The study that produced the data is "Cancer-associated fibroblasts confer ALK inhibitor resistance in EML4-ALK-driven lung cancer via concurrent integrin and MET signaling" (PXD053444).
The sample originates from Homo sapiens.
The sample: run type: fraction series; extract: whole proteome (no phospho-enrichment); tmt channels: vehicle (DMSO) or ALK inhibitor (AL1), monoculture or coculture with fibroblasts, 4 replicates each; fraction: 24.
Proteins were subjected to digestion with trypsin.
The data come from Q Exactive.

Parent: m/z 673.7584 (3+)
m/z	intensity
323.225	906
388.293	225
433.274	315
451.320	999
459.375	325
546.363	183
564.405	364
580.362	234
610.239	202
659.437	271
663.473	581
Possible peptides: {"[TMTpro]-QLIQRLNADVLK[TMTpro]": "firm"}
Precursor error: +1.8 ppm | Explained intensity: 59% | Backbone bonds with an ion: 6 of 11 | Order not shown by the fragments: Q4-D9
Assigned peaks: 433.27 is b1 | 451.32 is y1 | 546.36 is b2 | 564.41 is y2 | 659.44 is b3 | 663.47 is y3